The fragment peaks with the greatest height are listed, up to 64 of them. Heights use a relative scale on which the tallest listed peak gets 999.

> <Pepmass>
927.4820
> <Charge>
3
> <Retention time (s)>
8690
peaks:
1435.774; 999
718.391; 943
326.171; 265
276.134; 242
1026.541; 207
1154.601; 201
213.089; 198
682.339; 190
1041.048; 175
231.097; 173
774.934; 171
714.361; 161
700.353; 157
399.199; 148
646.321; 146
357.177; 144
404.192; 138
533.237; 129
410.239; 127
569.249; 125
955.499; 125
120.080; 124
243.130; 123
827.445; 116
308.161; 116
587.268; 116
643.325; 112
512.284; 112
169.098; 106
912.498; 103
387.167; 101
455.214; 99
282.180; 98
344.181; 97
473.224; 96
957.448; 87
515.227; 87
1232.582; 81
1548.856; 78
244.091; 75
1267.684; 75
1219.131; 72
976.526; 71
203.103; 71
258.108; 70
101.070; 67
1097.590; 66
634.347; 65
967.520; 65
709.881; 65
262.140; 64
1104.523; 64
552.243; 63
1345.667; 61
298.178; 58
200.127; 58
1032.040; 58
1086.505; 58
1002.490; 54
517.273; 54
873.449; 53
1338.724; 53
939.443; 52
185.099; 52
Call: ETIENIEQFQIPALQAQLAMLHDK
Match probability: 0.99
PTMs: none; Molecular formula: C123H198N32O39S; Calculated monoisotopic mass: 2779.4215 Da; Mass error: +1.0 ppm; Intensity explained: 87%; Cleavages seen: 21 of 23; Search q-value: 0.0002; Source protein: KASH domain-containing protein (HPBE_LOCUS4197, A0A3P8AH06); Taxon: Heligmosomoides polygyrus
Ion assignments: imm Q at 101.070, imm F at 120.080, int(PA) at 169.098, a2 at 203.103, b2-H2O at 213.089, b2 at 231.097, int(EN) at 244.091, int(EQ) at 258.108, y2 at 262.140, int(QF) at 276.134, int(IPA) at 282.180, b3-H2O at 326.171, b3 at 344.181, int(IEN) at 357.177, y3 at 399.199, int(QFQ) at 404.192, int(QIPA) at 410.239, b4-H2O at 455.214, b4 at 473.224, y4 at 512.284, int(EQFQ) at 533.237, b5 at 587.268, y11^2 at 634.347, y5 at 643.325, b6-H2O at 682.339, b6 at 700.353, y13-NH3^2 at 709.881, y6 at 714.361, y13^2 at 718.391, y14^2 at 774.934, y7 at 827.445, y16^2 at 912.498, b8-H2O at 939.443, y8 at 955.499, b8 at 957.448, y17-H2O^2 at 967.520, y17^2 at 976.526, y9 at 1026.541, y18-H2O^2 at 1032.040, y18^2 at 1041.048, b9-H2O at 1086.505, y19^2 at 1097.590, b9 at 1104.523, y10 at 1154.601, y21^2 at 1219.131, b10 at 1232.582, y11 at 1267.684, y12 at 1338.724, b11 at 1345.667, y13 at 1435.774, y14 at 1548.856

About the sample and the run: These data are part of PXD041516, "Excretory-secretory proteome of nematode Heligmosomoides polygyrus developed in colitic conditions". Derived from Heligmosomoides polygyrus bakeri. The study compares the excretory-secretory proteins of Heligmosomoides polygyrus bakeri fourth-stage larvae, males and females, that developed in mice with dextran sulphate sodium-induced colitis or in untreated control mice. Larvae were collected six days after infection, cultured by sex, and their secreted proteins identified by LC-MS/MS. Conditions of this sample: material: excretory-secretory products; time: L4 stage (6 days post infection). The proteins underwent trypsin digestion. Instrument for these spectra: LTQ Orbitrap Elite.